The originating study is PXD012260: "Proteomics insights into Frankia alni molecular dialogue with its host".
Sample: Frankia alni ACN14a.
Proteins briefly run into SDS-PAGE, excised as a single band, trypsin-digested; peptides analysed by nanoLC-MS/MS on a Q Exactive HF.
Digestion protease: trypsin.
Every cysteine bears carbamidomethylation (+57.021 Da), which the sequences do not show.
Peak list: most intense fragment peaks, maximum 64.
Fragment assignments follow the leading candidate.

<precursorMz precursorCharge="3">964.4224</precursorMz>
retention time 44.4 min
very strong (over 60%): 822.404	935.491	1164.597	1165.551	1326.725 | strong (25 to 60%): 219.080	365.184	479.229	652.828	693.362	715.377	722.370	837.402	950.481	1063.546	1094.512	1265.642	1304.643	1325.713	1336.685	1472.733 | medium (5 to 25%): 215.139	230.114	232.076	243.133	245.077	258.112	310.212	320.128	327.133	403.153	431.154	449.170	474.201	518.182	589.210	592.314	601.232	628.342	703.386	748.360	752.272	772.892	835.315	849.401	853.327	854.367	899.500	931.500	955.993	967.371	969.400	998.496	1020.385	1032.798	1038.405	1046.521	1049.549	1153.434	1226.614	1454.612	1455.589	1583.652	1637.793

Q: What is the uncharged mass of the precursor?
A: 2890.245 Da, obtained as 3 × (m/z − 1.00728).

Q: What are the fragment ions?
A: 365.184 -> y(3)+; 479.229 -> y(4)+; 592.314 -> y(5)+; 693.362 -> y(6)+; 822.404 -> y(7)+; 935.491 -> y(8)+; 1063.546 -> y(9)+; 1164.597 -> y(10)+; 1265.642 -> y(11)+; 1336.685 -> y(12)+; 219.080 -> b(2)+; 320.128 -> b(3)+; 449.170 -> b(4)+; 752.272 -> b(7)+; 853.327 -> b(8)+; 967.371 -> b(10)+; 1038.405 -> b(11)+; 1153.434 -> b(12)+; 1046.521 -> y(9)-NH3+; 835.315 -> b(8)-H2O+; 215.139 -> int TL; 230.114 -> int TQ; 243.133 -> int IE; 245.077 -> int DE

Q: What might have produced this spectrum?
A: M[+15.9949]ATESTDTGGADTGDEATTQIETLNSMK
P(correct): 99%
Could also be: -
Probable co-eluting peptide: YLAQQDSPTITAEPAPIGSTTGSAAATDR, 3+, precursor 964.14. Ions: 748.360 -> y(8)+; 1094.512 -> y(12)+; 1304.643 -> y(14)+; 1472.733 -> y(16)+